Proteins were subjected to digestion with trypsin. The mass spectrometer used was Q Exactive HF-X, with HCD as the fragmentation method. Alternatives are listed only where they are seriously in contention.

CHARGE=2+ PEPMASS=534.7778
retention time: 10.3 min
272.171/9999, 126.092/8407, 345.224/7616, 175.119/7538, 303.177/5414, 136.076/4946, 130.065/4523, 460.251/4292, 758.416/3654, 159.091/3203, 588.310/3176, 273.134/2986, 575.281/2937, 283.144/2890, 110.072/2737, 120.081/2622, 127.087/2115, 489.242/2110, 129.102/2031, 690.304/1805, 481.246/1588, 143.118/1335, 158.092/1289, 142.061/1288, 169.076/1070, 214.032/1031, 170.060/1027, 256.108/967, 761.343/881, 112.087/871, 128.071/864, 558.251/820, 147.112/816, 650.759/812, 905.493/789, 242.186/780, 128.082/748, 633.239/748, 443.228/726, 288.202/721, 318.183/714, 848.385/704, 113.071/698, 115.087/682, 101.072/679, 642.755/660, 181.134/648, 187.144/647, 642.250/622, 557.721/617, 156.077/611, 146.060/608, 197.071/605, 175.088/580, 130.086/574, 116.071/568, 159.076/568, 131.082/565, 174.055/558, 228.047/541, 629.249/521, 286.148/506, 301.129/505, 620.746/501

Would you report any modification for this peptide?
Yes. Reportable: acetylation on K3.

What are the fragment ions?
{"y1": 175.12, "y2": 303.18, "y4": 489.24, "y5": 588.31, "y6": 758.42, "y7": 905.49, "b3": 481.25, "y1-NH3": 158.09, "y2-NH3": 286.15, "a2": 283.14, "Imm-Q": 101.07, "Imm-R-NH3": 112.09, "Imm-F": 120.08, "Imm-K(ac)-NH3": 126.09, "Imm-Y": 136.08, "Imm-K(ac)": 143.12}

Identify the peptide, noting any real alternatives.
YFK(+42.01)VADQR (confidence 99%)

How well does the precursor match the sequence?
By calculation the m/z is 534.7773, which means an error of +1.0 ppm.

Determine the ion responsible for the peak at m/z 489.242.
m/z 489.242 = y4; the last 4 residues (ADQR), charge 1+.